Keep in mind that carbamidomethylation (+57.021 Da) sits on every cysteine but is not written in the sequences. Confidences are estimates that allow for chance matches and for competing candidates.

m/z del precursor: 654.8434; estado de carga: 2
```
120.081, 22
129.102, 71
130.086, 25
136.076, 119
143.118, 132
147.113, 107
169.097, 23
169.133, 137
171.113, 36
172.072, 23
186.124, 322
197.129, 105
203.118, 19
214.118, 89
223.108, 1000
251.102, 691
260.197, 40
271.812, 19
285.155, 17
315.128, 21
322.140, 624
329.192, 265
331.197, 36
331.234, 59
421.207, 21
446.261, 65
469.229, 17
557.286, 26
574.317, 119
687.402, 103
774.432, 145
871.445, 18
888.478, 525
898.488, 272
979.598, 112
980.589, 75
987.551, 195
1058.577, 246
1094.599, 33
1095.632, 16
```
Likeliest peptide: SYAVNSIQDALK
Probability correct: 0.99
PTMs: none | Elemental formula: C57H93N15O20 | Calculated monoisotopic mass: 1307.6721 Da | Error: +0.1 ppm | Matched intensity: 80% | Backbone bonds with an ion: 10 of 11 | From protein: Carbamoyl phosphate synthase arginine-specific large chain (carB, A0A060HEI9) | Location: 83-94 | Protein's organism: Nitrososphaera viennensis | Precursor neutral mass: 1307.672 Da | Stretches of unproven order: S1-Y2
Peaks accounted for: 129.102 is y1-H2O | 130.086 is y1-NH3 | 136.076 is Y immonium | 143.118 is int. AV-CO | 147.113 is y1 | 171.113 is int. AV | 186.124 is int. VN-CO | 214.118 is int. VN | 223.108 is a2 | 251.102 is b2 | 260.197 is y2 | 285.155 is int. AVN | 315.128 is int. QDA | 322.140 is b3 | 331.234 is y3 | 421.207 is b4 | 446.261 is y4 | 574.317 is y5 | 687.402 is y6 | 774.432 is y7 | 871.445 is y8-NH3 | 888.478 is y8 | 987.551 is y9 | 1058.577 is y10

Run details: Source species: Nitrososphaera viennensis EN76. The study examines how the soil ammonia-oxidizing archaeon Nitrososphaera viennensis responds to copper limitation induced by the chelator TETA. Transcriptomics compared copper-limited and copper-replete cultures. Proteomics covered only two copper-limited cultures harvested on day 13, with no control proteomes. The sample: strain: EN76; material: cells; treatment: copper limitation (TETA chelator); time: 13 days; extract: TRIzol protein extract. Peptides were produced with trypsin as the protease. Run on Q Exactive Plus. Charge deconvolution was applied to those fragments whose charge was readable.